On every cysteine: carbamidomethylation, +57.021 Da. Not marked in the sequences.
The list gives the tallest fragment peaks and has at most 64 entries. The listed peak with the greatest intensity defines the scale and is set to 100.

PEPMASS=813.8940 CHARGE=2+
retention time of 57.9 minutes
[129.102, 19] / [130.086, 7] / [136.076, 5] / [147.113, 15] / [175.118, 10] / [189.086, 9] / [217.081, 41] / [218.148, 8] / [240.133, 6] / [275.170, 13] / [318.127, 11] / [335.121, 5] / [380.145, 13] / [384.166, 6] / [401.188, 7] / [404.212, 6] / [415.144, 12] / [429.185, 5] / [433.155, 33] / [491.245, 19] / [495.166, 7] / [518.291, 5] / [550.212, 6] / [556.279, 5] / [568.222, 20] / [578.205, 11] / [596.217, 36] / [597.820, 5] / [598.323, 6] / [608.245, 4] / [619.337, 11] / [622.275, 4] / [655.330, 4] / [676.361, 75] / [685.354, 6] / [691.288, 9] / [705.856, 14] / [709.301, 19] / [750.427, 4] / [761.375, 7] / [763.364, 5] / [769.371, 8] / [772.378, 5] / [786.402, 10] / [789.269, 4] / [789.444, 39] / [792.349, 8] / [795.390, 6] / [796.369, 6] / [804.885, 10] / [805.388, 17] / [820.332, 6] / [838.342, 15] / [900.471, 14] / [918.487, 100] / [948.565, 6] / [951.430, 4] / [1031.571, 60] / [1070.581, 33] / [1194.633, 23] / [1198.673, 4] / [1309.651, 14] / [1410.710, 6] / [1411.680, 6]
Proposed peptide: TDTDYIEIGKSEGAK
Est. probability: 99%
Next best: n/a
Modified residues: none | Share of listed intensity explained: 80% | Bond coverage: 14 of 14
Peak assignments:
- 129.102: y1-H2O+
- 130.086: y1-NH3+
- 136.076: immonium Y
- 147.113: y1+
- 189.086: a2+
- 217.081: b2+
- 218.148: y2+
- 275.170: y3+
- 318.127: b3+
- 380.145: internal TDY
- 404.212: y4+
- 415.144: b4-H2O+
- 433.155: b4+
- 491.245: y5+
- 568.222: a5+
- 578.205: b5-H2O+
- 596.217: b5+
- 597.820: y11++
- 598.323: y11++ iso1
- 619.337: y6+
- 655.330: y12++
- 676.361: y7+
- 691.288: b6-H2O+
- 705.856: y13++
- 709.301: b6+
- 763.364: y14++
- 789.444: y8+
- 804.885: p-H2O++
- 805.388: p-NH3++
- 820.332: b7-H2O+
- 838.342: b7+
- 900.471: y9-H2O+
- 918.487: y9+
- 951.430: b8+
- 1031.571: y10+
- 1194.633: y11+
- 1309.651: y12+
- 1410.710: y13+
Probably co-isolated: ANGWKPVIAGDTAGAAK, charge 2, m/z 813.93; its peaks: b4+ 429.185, y6+ 518.291, y9+ 761.375, y12+ 1070.581, y13+ 1198.673

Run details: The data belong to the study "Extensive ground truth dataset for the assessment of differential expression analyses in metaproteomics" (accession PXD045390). FASP (pure cultures, matrix 1) or S-Trap (matrices 2, 3) lysis and tryptic digestion, C18 desalting; peptides mixed at defined ratios; 1 µg on 75 cm C18 nanoLC, 140 min gradient, Orbitrap Exploris 480 DDA top15. The proteins were cleaved with trypsin. Precursors were fragmented using HCD; instrument: Orbitrap Exploris 480.